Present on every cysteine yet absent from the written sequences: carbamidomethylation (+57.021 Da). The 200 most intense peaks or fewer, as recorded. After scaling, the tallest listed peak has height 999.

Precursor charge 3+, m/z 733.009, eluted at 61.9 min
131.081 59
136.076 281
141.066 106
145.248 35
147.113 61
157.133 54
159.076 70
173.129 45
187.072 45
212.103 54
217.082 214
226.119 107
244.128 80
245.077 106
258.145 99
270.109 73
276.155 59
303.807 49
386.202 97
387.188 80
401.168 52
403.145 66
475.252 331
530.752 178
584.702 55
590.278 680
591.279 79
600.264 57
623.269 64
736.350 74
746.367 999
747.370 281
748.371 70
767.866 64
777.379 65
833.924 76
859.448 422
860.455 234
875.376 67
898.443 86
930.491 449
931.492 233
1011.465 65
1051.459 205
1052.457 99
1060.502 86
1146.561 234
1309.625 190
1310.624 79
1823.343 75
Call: GTEDELDKYSEALK[+27.9949]DAQEK
Match probability: 90%
Formula: C92H145N23O39; Intensity explained: 83%; Cleavages seen: 11 of 18; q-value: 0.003; Precursor neutral mass: 2196.005 Da; Order taken from the database: G1-T2, E3-D4, E5-K8, S10-E11, A16-Q17
Ions assigned: y1 = 147.113; y2 = 276.155; y4 = 475.252; y5 = 590.278; y6 = 746.367; y7 = 859.448; y8 = 930.491; y10 = 1146.561; y11 = 1309.625; b2 = 159.076; b4 = 403.145; b9 = 1051.459; y2-H2O = 258.145; y3-H2O = 386.202; y3-NH3 = 387.188; y13-H2O(2+) = 767.866; y17-NH3(2+) = 1011.465; b2-H2O = 141.066; b3-H2O = 270.109; a2 = 131.081; int DA = 187.072; int SE = 217.082; int DK = 244.128; int ED = 245.077; imm. Y = 136.076; y5 iso1 = 591.279; y6 iso1 = 747.370; y6 iso2 = 748.371; y7 iso1 = 860.455; y8 iso1 = 931.492; b9 iso1 = 1052.457; y11 iso1 = 1310.624

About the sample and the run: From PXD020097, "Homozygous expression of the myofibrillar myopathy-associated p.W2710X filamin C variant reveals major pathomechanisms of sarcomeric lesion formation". The sample was taken from Mus musculus. Digestion protease: trypsin. The measurements were made on Q Exactive.